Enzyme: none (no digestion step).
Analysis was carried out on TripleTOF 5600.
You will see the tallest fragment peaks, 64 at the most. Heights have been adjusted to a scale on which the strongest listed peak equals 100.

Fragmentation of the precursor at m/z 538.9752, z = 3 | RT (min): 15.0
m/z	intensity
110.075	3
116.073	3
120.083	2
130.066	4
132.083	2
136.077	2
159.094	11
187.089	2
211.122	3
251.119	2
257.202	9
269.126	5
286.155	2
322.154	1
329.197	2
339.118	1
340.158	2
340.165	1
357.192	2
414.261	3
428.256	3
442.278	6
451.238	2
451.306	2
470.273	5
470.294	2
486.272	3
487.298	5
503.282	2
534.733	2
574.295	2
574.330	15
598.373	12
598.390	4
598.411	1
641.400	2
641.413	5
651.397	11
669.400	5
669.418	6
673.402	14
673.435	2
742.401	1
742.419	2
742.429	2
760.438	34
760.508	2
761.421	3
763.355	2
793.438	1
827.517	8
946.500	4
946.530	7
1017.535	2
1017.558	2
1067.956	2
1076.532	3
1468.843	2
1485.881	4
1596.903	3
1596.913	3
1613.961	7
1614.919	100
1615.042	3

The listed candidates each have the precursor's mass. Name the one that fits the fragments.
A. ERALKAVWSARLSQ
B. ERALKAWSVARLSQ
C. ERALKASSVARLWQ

B, which is ERALKAWSVARLSQ. Tally of matched b and y ions: 11 for A, 14 for B and 10 for C.

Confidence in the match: very high
Explained peaks: parent (1614.919), y7 (760.438), y5 (574.330), y6 (673.402), b5 (598.373), W immonium (159.094), b6-H2O (651.397), a4 (442.278), a6 (641.413), b4 (470.273), b6 (669.400), b2-NH3 (269.126), y13 (1485.881), y8 (946.500), b7 2+ (428.256), y4-NH3 (486.272), y9 (1017.558), b13 (1468.843), a3 (329.197), y7-H2O (742.419), b2 (286.155), b3 (357.192), y4 (503.282), b3-NH3 (340.165)